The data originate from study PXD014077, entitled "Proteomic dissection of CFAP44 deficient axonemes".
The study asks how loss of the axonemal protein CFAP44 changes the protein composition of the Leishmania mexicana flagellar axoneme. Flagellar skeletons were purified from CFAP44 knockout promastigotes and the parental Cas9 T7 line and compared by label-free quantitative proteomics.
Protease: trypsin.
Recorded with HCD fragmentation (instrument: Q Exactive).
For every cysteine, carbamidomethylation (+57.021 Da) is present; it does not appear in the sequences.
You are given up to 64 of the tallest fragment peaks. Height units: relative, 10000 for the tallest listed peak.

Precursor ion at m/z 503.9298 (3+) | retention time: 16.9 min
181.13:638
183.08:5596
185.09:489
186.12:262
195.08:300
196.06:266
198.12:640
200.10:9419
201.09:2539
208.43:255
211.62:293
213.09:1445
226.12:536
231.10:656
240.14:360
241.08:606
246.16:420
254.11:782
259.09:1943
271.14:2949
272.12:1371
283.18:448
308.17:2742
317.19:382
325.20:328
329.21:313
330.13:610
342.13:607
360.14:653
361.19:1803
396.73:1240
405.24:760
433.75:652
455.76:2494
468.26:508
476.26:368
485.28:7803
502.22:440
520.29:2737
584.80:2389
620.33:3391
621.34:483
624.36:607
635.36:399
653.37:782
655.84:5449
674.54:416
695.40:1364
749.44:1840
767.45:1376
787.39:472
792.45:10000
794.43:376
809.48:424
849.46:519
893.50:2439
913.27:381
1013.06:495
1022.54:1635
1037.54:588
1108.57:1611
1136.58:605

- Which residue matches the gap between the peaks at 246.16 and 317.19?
  The gap is 71.03, which matches alanine (A), residue mass 71.04.

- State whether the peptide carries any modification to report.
  No, nothing to report.

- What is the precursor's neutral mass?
  1508.768 Da = 3 × (m/z − 1.00728).

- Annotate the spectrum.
  183.08 is b2-NH3; 200.10 is b2; 201.09 is int(AE); 213.09 is int(ET-H2O); 231.10 is int(ET); 240.14 is int(PAA); 241.08 is int(EE-H2O); 246.16 is y2; 254.11 is b3-NH3; 259.09 is int(EE); 271.14 is b3; 272.12 is int(AAE); 317.19 is y3; 325.20 is int(PAR); 330.13 is int(AEE); 342.13 is int(EET-H2O); 360.14 is int(EET); 396.73 is y8-NH3^2; 405.24 is y8^2; 455.76 is y9^2; 468.26 is y5-NH3; 485.28 is y5; 520.29 is y10^2; 584.80 is y11^2; 620.33 is y12^2; 624.36 is y6-NH3; 655.84 is y13^2; 695.40 is y7-NH3; 792.45 is y8-NH3; 809.48 is y8; 893.50 is y9-NH3; 1022.54 is y10-NH3

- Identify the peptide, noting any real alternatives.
  1) AQAAEETPARPAAAR (0.99)

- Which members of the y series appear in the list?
  y2, y3, y5, y8, y9, y10, y11, y12 and y13.